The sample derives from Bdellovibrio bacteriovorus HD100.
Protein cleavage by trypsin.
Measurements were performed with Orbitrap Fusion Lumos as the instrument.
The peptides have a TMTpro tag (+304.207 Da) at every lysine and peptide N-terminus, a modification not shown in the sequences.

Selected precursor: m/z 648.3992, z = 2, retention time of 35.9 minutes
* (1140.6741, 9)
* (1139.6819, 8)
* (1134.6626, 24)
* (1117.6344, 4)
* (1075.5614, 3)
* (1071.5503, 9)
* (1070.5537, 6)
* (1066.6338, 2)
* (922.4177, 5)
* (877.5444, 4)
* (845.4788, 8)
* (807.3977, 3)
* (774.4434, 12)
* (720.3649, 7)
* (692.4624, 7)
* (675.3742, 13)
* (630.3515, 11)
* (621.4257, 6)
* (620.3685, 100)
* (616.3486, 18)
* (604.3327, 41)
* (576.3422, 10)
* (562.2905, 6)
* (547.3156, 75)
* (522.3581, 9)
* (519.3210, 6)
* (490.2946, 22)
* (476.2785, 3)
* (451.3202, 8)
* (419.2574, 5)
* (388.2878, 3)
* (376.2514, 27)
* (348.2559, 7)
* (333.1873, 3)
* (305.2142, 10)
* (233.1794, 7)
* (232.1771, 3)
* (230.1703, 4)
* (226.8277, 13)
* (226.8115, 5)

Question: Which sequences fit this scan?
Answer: NGQAVAK
Confidence: 0.99
Next best: none

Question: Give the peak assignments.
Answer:
m/z 305.2142: tag ion
m/z 419.2574: b1
m/z 451.3202: y1
m/z 476.2785: b2
m/z 522.3581: y2
m/z 576.3422: a3
m/z 604.3327: b3
m/z 621.4257: y3
m/z 675.3742: b4
m/z 692.4624: y4
m/z 774.4434: b5
m/z 845.4788: b6
m/z 877.5444: y6